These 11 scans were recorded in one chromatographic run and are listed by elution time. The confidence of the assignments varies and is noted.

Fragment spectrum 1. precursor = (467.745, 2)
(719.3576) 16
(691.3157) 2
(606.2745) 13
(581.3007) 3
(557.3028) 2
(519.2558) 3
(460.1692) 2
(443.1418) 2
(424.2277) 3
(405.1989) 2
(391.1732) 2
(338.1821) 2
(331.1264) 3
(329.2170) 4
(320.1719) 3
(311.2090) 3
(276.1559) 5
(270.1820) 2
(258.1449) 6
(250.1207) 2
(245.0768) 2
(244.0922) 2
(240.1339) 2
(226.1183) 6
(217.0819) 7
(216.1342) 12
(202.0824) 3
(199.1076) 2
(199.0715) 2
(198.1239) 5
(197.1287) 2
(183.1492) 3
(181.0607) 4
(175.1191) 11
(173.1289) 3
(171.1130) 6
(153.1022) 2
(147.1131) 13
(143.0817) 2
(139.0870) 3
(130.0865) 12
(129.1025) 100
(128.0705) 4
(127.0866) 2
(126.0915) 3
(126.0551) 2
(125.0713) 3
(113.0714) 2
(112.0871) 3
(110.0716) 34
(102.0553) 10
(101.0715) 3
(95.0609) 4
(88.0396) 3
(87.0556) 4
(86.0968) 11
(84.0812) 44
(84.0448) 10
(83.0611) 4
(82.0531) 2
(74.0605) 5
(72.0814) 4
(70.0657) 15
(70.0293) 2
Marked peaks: y1 +K at 147.1131; y2 +E at 276.1559; y3 +E at 405.1989; y5 +SN at 606.2745; y6 +I at 719.3576; y7++ +K at 424.2277; b2 +SK at 216.1342; b3 +I at 329.2170; y1-H2O at 129.1025; y1-NH3 at 130.0865; y2-H2O at 258.1449; b2-H2O at 198.1239; b2-NH3 at 199.1076; b3-H2O at 311.2090; internal SNE at 331.1264; internal SNEE at 460.1692; immonium E-H2O at 84.0448; immonium K-NH3 at 84.0812; immonium L/I at 86.0968; immonium N at 87.0556; immonium E at 102.0553
Rank 1: SKISNEEK
Match probability: 90%
Alternatives: n/a

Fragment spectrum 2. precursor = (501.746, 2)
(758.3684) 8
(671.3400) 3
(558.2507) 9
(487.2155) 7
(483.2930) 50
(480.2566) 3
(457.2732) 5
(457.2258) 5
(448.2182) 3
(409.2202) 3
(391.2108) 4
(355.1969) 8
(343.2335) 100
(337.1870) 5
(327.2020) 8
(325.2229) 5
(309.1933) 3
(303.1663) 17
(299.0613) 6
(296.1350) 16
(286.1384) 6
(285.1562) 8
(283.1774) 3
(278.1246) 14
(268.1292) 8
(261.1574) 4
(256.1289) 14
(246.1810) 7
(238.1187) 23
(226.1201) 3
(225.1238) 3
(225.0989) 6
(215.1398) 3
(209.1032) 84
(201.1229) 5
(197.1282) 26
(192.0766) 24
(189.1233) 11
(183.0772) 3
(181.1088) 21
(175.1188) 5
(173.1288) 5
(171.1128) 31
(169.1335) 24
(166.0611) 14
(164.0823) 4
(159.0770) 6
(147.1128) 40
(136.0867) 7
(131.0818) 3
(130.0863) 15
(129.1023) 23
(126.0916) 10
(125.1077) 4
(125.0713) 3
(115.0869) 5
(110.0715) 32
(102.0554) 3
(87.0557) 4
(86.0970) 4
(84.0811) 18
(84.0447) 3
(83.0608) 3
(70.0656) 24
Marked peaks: no assignments
Rank 1: no peptide assigned

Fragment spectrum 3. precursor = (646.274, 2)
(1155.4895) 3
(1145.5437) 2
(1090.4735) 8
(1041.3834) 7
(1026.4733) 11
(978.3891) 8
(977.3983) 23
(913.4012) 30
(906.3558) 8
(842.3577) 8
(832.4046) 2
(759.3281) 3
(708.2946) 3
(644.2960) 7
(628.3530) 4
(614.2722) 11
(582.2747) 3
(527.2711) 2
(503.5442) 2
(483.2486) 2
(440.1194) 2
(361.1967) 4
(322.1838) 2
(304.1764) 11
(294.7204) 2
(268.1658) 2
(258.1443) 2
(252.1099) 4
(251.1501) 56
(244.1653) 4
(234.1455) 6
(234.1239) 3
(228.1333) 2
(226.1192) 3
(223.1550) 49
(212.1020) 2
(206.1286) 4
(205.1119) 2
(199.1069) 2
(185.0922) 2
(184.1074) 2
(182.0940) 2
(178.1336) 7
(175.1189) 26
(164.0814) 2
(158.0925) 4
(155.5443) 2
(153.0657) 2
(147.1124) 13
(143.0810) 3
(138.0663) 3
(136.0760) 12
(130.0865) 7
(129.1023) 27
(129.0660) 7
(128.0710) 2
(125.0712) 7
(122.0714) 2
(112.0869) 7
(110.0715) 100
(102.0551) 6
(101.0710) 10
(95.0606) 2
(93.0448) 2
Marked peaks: y1 +R at 175.1189; y5 at 708.2946; y8 +AM(ox)D at 1041.3834; b2 +HL at 251.1501; b3 +A at 322.1838; y1-NH3 at 158.0925; y5-CH4SO at 644.2960; y6-CH4SO at 759.3281; y7-CH4SO at 906.3558; y8-CH4SO at 977.3983; y9-CH4SO at 1090.4735; b3-H2O at 304.1764; a2 at 223.1550; p-CH4SO++ at 614.2722; immonium Q at 101.0710; immonium E at 102.0551; immonium H at 110.0715; immonium R-NH3 at 112.0869
Rank 1: HLAM(ox)DQEM(ox)ER
Match probability: 40%
Alternatives: none of these (60%)

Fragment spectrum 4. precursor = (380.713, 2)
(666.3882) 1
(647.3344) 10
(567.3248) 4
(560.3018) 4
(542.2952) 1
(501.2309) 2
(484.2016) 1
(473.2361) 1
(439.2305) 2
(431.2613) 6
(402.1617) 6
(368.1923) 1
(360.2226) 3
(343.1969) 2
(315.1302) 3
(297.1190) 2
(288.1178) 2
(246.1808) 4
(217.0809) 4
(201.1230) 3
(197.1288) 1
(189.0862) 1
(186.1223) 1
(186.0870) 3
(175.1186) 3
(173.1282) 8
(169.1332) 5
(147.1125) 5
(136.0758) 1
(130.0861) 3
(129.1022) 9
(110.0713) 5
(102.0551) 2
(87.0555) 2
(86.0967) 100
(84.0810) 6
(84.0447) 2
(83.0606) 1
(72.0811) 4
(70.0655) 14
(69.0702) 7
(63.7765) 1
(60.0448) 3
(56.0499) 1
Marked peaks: y1 +K at 147.1125; y2 +V at 246.1808; y3 +N at 360.2226; y4 +A at 431.2613; y5 +E at 560.3018; y6 +S at 647.3344; b2 +IS at 201.1230; y1-H2O at 129.1022; y1-NH3 at 130.0861; y3-NH3 at 343.1969; y5-H2O at 542.2952; a2 at 173.1282; internal AN at 186.0870; internal SE-CO at 189.0862; internal SE at 217.0809; internal SEA at 288.1178; internal EAN-H2O at 297.1190; internal EAN at 315.1302; internal SEAN at 402.1617; immonium S at 60.0448; immonium V at 72.0811; immonium E-H2O at 84.0447; immonium K-NH3 at 84.0810; immonium L/I at 86.0967; immonium N at 87.0555; immonium E at 102.0551
Rank 1: ISEANVK
Match probability: 95%
Alternatives: n/a

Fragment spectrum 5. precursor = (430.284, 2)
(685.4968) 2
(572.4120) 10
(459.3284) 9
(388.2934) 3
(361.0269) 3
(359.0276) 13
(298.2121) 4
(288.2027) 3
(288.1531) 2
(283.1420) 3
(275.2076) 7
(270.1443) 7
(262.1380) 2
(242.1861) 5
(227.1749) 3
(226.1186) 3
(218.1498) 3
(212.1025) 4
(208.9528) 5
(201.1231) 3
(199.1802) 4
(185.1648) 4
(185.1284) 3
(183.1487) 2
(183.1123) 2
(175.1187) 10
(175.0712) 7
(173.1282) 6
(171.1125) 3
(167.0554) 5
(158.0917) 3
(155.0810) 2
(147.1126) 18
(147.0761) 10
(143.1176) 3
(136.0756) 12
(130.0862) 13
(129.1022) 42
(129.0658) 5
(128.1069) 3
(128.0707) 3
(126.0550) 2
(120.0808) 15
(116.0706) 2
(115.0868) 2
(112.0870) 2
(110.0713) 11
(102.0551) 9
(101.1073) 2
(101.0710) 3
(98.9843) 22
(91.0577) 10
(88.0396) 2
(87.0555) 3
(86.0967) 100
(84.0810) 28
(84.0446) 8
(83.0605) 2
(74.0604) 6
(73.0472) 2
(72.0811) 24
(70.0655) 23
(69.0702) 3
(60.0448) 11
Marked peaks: y1 +K at 147.1126; y2 +K at 275.2076; y3 +L at 388.2934; y4 +A at 459.3284; y5 +I at 572.4120; y6 +I at 685.4968; b2 +SS at 175.0712; b3 +I at 288.1531; y1-H2O at 129.1022; y1-NH3 at 130.0862; b3-H2O at 270.1443; a1 at 60.0448; a2 at 147.0761; internal IIA at 298.2121; immonium K-NH3 at 84.0810; immonium L/I at 86.0967; immonium K at 101.1073
Rank 1: SSIIALKK
Match probability: 95%
Alternatives: n/a

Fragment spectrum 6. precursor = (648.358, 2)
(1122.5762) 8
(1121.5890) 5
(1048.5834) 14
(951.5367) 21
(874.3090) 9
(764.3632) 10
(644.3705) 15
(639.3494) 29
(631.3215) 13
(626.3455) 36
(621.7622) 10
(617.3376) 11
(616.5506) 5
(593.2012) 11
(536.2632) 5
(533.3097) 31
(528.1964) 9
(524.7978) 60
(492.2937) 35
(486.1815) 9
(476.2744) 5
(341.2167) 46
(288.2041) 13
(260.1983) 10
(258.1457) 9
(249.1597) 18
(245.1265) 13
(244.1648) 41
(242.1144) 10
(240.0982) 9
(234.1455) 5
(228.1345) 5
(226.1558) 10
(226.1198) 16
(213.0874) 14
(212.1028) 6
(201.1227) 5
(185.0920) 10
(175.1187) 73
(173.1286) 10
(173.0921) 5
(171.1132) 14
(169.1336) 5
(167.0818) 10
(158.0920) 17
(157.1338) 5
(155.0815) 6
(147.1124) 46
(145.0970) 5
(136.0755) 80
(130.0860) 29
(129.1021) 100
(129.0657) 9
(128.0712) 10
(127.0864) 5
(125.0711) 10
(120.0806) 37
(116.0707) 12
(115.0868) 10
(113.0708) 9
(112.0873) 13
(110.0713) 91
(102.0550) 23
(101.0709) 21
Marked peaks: no assignments
Rank 1: no confident match

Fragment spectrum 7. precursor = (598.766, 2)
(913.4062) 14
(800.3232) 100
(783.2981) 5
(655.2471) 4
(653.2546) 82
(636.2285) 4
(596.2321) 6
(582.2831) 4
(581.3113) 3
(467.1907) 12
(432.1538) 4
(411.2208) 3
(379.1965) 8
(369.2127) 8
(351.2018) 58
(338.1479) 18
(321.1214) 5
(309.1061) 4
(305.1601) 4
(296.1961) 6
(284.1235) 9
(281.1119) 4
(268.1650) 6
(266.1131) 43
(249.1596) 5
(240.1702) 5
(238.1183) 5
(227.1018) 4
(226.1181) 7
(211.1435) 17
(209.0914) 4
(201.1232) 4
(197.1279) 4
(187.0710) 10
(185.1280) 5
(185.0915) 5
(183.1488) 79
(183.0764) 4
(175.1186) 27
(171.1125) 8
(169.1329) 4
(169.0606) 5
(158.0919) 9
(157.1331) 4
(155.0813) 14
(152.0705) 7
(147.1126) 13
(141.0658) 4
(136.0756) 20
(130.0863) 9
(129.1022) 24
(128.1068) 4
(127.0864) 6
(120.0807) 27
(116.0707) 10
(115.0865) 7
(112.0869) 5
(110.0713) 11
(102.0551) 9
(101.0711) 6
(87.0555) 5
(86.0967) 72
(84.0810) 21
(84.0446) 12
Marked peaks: no assignments
Rank 1: none found

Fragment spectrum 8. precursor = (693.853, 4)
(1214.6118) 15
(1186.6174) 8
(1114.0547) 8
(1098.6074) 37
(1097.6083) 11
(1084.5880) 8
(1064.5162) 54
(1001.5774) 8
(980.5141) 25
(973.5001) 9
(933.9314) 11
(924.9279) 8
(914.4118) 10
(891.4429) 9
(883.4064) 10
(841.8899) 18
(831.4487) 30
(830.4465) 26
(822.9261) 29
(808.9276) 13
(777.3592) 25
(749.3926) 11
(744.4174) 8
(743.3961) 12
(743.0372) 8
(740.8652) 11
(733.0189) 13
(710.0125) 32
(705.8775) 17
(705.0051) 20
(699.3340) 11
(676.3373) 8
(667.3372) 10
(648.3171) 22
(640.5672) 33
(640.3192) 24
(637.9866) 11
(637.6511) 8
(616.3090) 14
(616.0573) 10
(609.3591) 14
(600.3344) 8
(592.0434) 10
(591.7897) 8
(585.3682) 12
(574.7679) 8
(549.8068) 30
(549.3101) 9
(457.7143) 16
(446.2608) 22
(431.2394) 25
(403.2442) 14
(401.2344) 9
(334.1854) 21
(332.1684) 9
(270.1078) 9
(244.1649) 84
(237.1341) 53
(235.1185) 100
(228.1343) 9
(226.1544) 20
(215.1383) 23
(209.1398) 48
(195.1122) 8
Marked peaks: y2 +PK at 244.1649; y4 +TT at 446.2608; y6 +SD at 648.3171; y7 +E at 777.3592; y8 +H at 914.4118; y8++ at 457.7143; y10++ +SF at 574.7679; y19++ at 1064.5162; y19+++ at 710.0125; y20++ +V at 1114.0547; y20+++ at 743.0372; y22++++ +PH at 616.0573; y23++++ +P at 640.3192; b2 +TL at 215.1383; y2-H2O at 226.1544; internal PPH at 332.1684; internal PHV at 334.1854; internal PPHV at 431.2394; y22++++ iso1 at 616.3090; y23++++ iso1 at 640.5672
Rank 1: TLPPHVPSLTNRPVDSFHESDTTPK
Match probability: 90%
Alternatives: n/a

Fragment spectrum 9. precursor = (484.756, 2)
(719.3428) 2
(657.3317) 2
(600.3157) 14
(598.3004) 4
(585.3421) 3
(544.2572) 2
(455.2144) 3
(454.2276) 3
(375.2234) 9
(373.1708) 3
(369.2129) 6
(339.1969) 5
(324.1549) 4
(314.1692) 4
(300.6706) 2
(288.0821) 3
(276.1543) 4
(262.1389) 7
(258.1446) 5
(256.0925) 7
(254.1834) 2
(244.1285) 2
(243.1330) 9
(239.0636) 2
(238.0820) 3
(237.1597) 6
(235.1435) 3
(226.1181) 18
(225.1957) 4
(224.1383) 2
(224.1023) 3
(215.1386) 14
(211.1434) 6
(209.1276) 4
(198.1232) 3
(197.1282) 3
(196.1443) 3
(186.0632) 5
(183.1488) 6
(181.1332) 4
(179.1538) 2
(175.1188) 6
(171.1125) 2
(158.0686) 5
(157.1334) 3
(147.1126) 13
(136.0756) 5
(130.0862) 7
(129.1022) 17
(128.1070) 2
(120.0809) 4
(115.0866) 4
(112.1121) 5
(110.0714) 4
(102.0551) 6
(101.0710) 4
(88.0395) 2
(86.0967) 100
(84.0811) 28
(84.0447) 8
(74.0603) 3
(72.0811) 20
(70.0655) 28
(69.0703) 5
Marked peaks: no assignments
Rank 1: not identified

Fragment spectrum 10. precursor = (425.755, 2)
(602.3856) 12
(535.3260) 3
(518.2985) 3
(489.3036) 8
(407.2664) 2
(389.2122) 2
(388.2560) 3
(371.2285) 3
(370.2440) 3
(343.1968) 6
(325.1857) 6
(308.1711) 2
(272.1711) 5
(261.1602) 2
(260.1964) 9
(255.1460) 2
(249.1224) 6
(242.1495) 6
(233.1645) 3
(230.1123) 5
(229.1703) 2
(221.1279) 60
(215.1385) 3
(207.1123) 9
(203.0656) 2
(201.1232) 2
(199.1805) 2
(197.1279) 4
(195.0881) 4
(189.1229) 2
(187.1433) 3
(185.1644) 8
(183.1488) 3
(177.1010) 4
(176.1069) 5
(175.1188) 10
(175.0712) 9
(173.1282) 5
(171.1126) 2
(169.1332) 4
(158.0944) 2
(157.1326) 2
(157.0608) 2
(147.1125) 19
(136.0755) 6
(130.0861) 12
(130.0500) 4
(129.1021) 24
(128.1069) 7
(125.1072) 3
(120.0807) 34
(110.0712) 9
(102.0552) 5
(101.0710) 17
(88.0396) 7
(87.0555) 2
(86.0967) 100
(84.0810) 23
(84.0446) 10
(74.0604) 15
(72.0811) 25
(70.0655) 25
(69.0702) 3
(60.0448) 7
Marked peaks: y1 +K at 147.1125; y2 +L at 260.1964; y3 +Q at 388.2560; y4 +T at 489.3036; y5 +L at 602.3856; b2 +TF at 249.1224; y1-H2O at 129.1021; y1-NH3 at 130.0861; y3-H2O at 370.2440; y3-NH3 at 371.2285; a1 at 74.0604; a2 at 221.1279; internal LT-CO at 187.1433; internal LT-H2O at 197.1279; internal LT at 215.1385; internal TQ at 230.1123; internal FL-CO at 233.1645; internal QL at 242.1495; internal FL at 261.1602; internal LTQ-H2O at 325.1857; internal LTQ at 343.1968; immonium Q-NH3 at 84.0446; immonium K-NH3 at 84.0810; immonium L/I at 86.0967; immonium Q at 101.0710; immonium F at 120.0807
Rank 1: TFLTQLK
Match probability: 85%
Alternatives: none of these (15%)

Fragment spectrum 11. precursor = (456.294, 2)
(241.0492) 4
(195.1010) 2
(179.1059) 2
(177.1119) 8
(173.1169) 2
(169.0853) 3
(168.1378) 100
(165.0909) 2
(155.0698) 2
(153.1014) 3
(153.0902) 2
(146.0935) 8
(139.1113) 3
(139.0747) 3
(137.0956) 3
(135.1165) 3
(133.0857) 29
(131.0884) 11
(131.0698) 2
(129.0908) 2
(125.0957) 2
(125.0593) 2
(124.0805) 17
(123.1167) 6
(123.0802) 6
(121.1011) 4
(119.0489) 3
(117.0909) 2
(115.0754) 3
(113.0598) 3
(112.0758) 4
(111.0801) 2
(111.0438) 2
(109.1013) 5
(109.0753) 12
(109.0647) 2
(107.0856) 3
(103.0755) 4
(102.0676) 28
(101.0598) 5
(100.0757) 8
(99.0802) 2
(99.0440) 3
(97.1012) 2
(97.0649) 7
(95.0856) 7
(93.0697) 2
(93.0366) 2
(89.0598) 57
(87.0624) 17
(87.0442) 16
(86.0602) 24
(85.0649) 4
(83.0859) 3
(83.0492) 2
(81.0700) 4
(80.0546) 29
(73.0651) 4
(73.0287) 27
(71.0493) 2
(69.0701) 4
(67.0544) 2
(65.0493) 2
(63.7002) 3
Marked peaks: no assignments
Rank 1: no peptide assigned

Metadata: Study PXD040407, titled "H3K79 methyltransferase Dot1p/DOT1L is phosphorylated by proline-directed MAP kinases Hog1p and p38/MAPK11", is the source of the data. The sample comes from Saccharomyces cerevisiae. Peptides analysed by nano-LC-MS/MS with HCD on an Orbitrap (Q Exactive). Sample conditions: material: purified Dot1p protein (gel band). The proteins underwent trypsin digestion. Spectra were acquired on Q Exactive HF.